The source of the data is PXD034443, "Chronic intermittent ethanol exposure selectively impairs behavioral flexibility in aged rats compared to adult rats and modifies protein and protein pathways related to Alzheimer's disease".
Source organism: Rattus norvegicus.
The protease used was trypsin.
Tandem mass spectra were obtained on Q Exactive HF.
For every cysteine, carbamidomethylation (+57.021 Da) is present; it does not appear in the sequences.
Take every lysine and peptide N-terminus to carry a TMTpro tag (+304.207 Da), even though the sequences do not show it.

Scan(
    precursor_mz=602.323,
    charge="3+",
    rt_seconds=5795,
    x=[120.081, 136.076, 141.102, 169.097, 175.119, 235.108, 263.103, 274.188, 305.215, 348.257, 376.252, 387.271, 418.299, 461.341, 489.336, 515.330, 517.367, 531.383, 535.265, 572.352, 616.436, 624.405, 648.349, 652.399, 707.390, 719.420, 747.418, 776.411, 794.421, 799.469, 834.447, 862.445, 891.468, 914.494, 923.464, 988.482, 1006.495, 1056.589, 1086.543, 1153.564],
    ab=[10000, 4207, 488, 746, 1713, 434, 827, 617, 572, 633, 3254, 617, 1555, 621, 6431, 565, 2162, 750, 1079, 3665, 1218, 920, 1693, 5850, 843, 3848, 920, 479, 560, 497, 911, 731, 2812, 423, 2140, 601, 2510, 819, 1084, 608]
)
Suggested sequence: AIYFDGDFGQIVR 99%
Modified residues: only the fixed ones
Calculated monoisotopic mass: 1803.9480 Da
Matched intensity: 77%
Cleavages seen: 12 of 12
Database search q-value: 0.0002
Species: Rattus norvegicus
Observed mass: 1803.947 Da
Residues the ladder does not order: none
Labelled peaks:
- y(1), 175.119
- y(2), 274.188
- y(3), 387.271
- y(4), 515.330
- y(5), 572.352
- y(6), 719.420
- y(7), 834.447
- y(8), 891.468
- y(9), 1006.495
- y(10), 1153.564
- b(1), 376.252
- b(2), 489.336
- b(3), 652.399
- b(4), 799.469
- b(5), 914.494
- b(7), 1086.543
- y(9)-H2O, 988.482
- a(1), 348.257
- a(2), 461.341
- a(3), 624.405
- int(FD-CO), 235.108
- int(FD), 263.103
- imm F, 120.081
- imm Y, 136.076
- whole tag, 305.215